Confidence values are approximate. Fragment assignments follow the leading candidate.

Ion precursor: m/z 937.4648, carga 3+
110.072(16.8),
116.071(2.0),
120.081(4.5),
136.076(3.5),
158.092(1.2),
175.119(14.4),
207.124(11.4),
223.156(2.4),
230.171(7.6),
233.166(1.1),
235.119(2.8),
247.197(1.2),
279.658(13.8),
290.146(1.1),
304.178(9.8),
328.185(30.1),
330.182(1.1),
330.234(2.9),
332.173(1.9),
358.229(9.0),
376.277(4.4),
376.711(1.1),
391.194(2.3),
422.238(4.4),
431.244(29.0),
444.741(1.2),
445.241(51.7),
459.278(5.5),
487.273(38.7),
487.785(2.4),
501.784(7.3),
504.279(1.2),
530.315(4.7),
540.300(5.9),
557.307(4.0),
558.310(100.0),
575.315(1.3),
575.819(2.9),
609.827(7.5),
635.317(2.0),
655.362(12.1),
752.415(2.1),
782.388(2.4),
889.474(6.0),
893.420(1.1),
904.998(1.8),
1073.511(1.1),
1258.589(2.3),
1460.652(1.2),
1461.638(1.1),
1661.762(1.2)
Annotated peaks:
175.119  y1 +R
290.146  y2 +D
391.194  y3 +T
504.279  y4 +L
635.317  y5 +M
782.388  y6 +F
1073.511  y8 +YQ
1258.589  y10 +NA
1460.652  y12 +SD
358.229  b1 +[TMT6plex]-Q
487.273  b2 +E
558.310  b3 +A
655.362  b4 +P
752.415  b5 +P
889.474  b6 +H
445.241  b6^2
501.784  b7^2 +I
575.315  b8^2 +F
158.092  y1-NH3
893.420  y7-NH3
540.300  b3-H2O
609.827  b9-H2O^2
330.234  a1
459.278  a2
530.315  a3
207.124  int. PH-CO
235.119  int. PH
332.173  int. PPH
110.072  immonium H
120.081  immonium F
136.076  immonium Y
230.171  cleaved tag
575.819  b8^2 13C
What it could be:
* [TMT6plex]-QEAPPHIFSISDNAYQFMLTDR isolated at M+1 [possible, 40%]
* [TMT6plex]-QEAPPHIFSISDN[Deamidated]AYQFMLTDR [unlikely, 10%]
The 1 Da shift has two readings: isotope or deamidation.
Neutral mass: 2809.373 Da (M+1 peak)

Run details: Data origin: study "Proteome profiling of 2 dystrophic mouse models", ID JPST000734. Species sampled: Mus musculus. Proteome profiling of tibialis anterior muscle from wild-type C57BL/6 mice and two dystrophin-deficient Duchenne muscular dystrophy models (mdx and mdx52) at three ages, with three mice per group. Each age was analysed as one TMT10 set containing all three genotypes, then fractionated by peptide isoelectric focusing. Experimental condition: strain: C57BL/6 background; material: tibialis anterior muscle; health: mixed: healthy and Duchenne muscular dystrophy models; time: 80 weeks of age; multiplexed genotypes: wild type, mdx, mdx52 (3 mice each); fraction: IEF fraction 66. The proteins were cleaved with trypsin. MS2 spectra: HCD, acquired on Q Exactive.